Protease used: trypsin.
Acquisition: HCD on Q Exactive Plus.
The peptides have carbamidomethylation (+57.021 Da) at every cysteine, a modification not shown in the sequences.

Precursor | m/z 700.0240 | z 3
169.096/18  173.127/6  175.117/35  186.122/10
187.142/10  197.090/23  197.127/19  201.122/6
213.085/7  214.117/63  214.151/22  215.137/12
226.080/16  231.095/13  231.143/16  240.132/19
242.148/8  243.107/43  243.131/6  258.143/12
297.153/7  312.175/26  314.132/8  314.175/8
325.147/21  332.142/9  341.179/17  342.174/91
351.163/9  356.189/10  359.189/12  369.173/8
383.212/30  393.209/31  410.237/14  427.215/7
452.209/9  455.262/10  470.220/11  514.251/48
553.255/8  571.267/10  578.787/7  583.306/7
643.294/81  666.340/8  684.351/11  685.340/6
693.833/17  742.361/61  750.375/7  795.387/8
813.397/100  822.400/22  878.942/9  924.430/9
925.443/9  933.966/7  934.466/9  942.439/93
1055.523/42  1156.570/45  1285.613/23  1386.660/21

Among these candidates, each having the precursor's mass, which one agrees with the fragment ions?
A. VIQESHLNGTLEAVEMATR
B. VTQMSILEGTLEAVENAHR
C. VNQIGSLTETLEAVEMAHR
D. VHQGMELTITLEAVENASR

The answer is VNQIGSLTETLEAVEMAHR, option C. Matching b and y ions: 1 for A, 5 for B, 20 for C and 3 for D.

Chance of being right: 0.99
Assignments: int. SL-28 = 173.127 | y1 = 175.117 | a2 = 186.122 | int. LT-28 = 187.142 | b2-17 = 197.090 | int. LT-18 = 197.127 | int. SL = 201.122 | int. TE-18 = 213.085 | b2 = 214.117 | int. QI-28 = 214.151 | int. LT = 215.137 | int. TE = 231.095 | int. IGS-18 = 240.132 | int. QI = 242.148 | int. NQ = 243.107 | int. LE = 243.131 | int. IGS = 258.143 | y2 = 312.175 | int. TET-18 = 314.132 | b3-17 = 325.147 | int. TET = 332.142 | b3 = 342.174 | int. NQI = 356.189 | int. GSLT = 359.189 | y3 = 383.212 | b4 = 455.262 | y4 = 514.251 | y10(2+) = 578.787 | y5 = 643.294 | y12(2+) = 693.833 | y6 = 742.361 | y13(2+) = 750.375 | y7-18 = 795.387 | y7 = 813.397 | y15(2+) = 822.400 | y16(2+) = 878.942 | y8-18 = 924.430 | y17-18(2+) = 933.966 | y17-17(2+) = 934.466 | y8 = 942.439 | y9 = 1055.523 | y10 = 1156.570 | y11 = 1285.613 | y12 = 1386.660